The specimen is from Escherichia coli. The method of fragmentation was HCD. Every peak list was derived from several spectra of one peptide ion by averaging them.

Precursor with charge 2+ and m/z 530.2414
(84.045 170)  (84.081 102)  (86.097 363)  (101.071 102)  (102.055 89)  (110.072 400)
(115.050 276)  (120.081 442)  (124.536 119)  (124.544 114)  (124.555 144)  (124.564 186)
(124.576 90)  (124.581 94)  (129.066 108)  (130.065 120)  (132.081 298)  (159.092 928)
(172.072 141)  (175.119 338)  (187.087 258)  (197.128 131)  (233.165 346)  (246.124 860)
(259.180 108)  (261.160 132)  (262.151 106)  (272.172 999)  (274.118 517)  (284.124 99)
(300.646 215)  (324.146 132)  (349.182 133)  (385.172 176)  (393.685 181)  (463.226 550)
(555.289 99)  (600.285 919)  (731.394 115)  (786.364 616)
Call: SWWHNSSR (99%)
Monoisotopic mass: 1058.4682 Da
Backbone bonds with an ion: 6 of 7
Taxon: Escherichia coli
Residues the ladder does not order: S1-W2
Annotated peaks:
(84.045 170)(?)  (84.081 102)(?)  (86.097 363)(?)  (101.071 102)(?)  (102.055 89)(?)  (110.072 400)(imm H)
(115.050 276)(?)  (120.081 442)(?)  (124.536 119)(?)  (124.544 114)(?)  (124.555 144)(?)  (124.564 186)(?)
(124.576 90)(?)  (124.581 94)(?)  (129.066 108)(?)  (130.065 120)(?)  (132.081 298)(?)  (159.092 928)(imm W)
(172.072 141)(?)  (175.119 338)(y1)  (187.087 258)(?)  (197.128 131)(?)  (233.165 346)(?)  (246.124 860)(a2)
(259.180 108)(?)  (261.160 132)(?)  (262.151 106)(y2)  (272.172 999)(?)  (274.118 517)(b2)  (284.124 99)(?)
(300.646 215)(y5^2)  (324.146 132)(WH internal)  (349.182 133)(y3)  (385.172 176)(y6-17^2)  (393.685 181)(y6^2)  (463.226 550)(y4)
(555.289 99)(?)  (600.285 919)(y5)  (731.394 115)(?)  (786.364 616)(y6)